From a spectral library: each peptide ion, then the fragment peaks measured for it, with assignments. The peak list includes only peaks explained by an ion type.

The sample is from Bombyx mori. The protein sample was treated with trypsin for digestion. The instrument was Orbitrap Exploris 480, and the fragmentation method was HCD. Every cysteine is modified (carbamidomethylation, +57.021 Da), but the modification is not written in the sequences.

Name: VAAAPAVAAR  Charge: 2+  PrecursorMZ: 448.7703
> 143.1183 [377] = a(2)
> 158.0927 [139] = y(1)-NH3
> 171.1133 [601] = b(2)
> 175.1195 [546] = y(1)
> 242.1506 [510] = b(3)
> 246.1565 [560] = y(2)
> 292.6802 [326] = y(6)^2
> 584.3535 [999] = y(6)
> 655.3934 [183] = y(7)
> 726.4285 [529] = y(8)
> 797.4659 [194] = y(9)
Confidence in the match: near certain, 99%

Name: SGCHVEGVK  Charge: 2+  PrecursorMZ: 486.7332
> 110.0715 [416] = Imm-H
> 129.1026 [702] = y(1)-H2O
> 130.0866 [653] = y(1)-NH3
> 133.0433 [326] = Imm-C(cam)
> 145.0614 [118] = b(2)
> 147.1131 [999] = y(1)
> 209.1403 [294] = internal HV-CO
> 237.1352 [201] = internal HV
> 303.2056 [184] = y(3)
> 334.6909 [145] = y(6)^2
> 414.1559 [129] = a(4)
> 414.7065 [184] = y(7)^2
> 432.2459 [167] = y(4)
> 442.1513 [188] = b(4)
> 443.2187 [155] = y(8)^2
> 513.2250 [128] = a(5)
> 531.3151 [219] = y(5)
> 541.2191 [209] = b(5)
> 668.3742 [294] = y(6)
> 670.2646 [119] = b(6)
> 727.2845 [374] = b(7)
> 798.3638 [117] = a(8)
> 826.3473 [123] = b(8)
> 828.4057 [94] = y(7)
Confidence in the match: near certain, 99%

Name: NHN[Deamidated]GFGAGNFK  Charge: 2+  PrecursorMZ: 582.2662
> 129.1025 [806] = y(1)-H2O
> 130.0865 [426] = y(1)-NH3
> 147.1130 [616] = y(1)
> 224.1147 [233] = a(2)
> 235.0829 [880] = b(2)-NH3
> 252.1096 [999] = b(2)
> 253.0946 [113] = internal HN[Deamidated]
> 276.1709 [100] = y(2)-H2O
> 294.1819 [469] = y(2)
> 349.1285 [98] = b(3)-H2O
> 350.1094 [225] = b(3)-NH3
> 367.1382 [198] = b(3)
> 408.2263 [114] = y(3)
> 465.2473 [198] = y(4)
> 525.2441 [317] = y(10)^2
> 536.2838 [104] = y(5)
> 573.7530 [200] = parent-NH3^2
> 593.3080 [314] = y(6)
> 740.3824 [117] = y(7)
> 756.3041 [193] = b(8)
> 797.3906 [498] = y(8)
> 853.3263 [98] = b(9)-NH3
> 870.3472 [201] = b(9)
> 912.4240 [702] = y(9)
Confidence in the match: near certain, 99%

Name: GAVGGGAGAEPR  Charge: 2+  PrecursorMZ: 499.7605
> 129.0663 [79] = b(2)
> 175.1195 [201] = y(1)
> 243.1101 [71] = internal GGGA
> 255.1449 [67] = y(2)-NH3
> 272.1722 [312] = y(2)
> 529.2742 [245] = y(5)
> 600.3116 [81] = y(6)
> 657.3344 [145] = y(7)
> 714.3539 [297] = y(8)
> 771.3759 [999] = y(9)
> 870.4448 [71] = y(10)
Confidence in the match: very likely, 90%